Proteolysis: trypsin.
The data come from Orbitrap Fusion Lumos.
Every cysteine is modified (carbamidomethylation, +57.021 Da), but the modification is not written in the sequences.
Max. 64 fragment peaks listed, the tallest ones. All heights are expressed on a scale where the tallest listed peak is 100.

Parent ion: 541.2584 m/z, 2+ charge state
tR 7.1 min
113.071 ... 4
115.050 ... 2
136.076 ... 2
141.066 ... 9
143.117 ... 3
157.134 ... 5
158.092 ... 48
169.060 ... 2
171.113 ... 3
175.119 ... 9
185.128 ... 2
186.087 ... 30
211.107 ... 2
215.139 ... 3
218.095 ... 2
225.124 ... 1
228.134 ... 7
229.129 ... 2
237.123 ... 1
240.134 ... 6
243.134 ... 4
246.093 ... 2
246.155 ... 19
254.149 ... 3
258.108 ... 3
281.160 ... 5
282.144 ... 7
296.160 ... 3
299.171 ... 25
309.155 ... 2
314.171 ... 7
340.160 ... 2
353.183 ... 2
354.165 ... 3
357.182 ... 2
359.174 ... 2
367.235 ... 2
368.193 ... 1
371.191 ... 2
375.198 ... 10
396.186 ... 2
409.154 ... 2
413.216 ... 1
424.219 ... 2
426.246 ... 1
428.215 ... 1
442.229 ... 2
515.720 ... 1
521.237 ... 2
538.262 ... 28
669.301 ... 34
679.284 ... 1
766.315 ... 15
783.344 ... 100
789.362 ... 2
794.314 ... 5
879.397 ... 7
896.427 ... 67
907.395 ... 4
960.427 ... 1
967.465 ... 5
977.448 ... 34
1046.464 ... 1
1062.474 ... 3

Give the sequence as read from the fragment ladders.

A precursor at m/z 541.2584 with charge 2+ means a neutral mass of 1080.502 Da.

With water plus a proton (19.018) as the starting point, the y ladder from the C-terminus reads:
y1 175.119: +156.101 = R
y2 246.155: +71.036 = A
y3 375.198: +129.043 = E
y4 538.262: +163.064 = Y
y5 669.301: +131.039 = M
y6 783.344: +114.043 = N
y7 896.427: +113.083 = L/I
y8 967.465: +71.038 = A
Going from the last y ion to the whole peptide (MH+): 114.04 = N

Start at 1.007 (a proton) and follow the b series from the N-terminus:
b2 186.087: +185.080 = possibly A + N, or G + Q
b3 299.171: +113.084 = L/I
b4 413.216: +114.045 = N
b? 907.395: +494.179 = a gap of unknown composition
Gap from the last b ion to MH+ - H2O: 156.10 = R

Assigned peptide NALNMYEAR, theoretical mass 1080.502 Da. The masses do not tell L from I, so that choice is not read from the ladders.

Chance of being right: 99%
Annotated peaks: 175.119 (y1 +R) | 246.155 (y2 +A) | 375.198 (y3 +E) | 538.262 (y4 +Y) | 669.301 (y5 +M) | 783.344 (y6 +N) | 896.427 (y7 +L) | 967.465 (y8 +A) | 186.087 (b2 +NA) | 299.171 (b3 +L) | 413.216 (b4 +N) | 907.395 (b8) | 229.129 (y2-NH3) | 521.237 (y4-NH3) | 766.315 (y6-NH3) | 879.397 (y7-NH3) | 169.060 (b2-NH3) | 281.160 (b3-H2O) | 282.144 (b3-NH3) | 396.186 (b4-NH3) | 158.092 (a2) | 157.134 (int AL-CO) | 185.128 (int AL) | 228.134 (int LN) | 359.174 (int LNM) | 409.154 (int NMY) | 136.076 (Y immonium)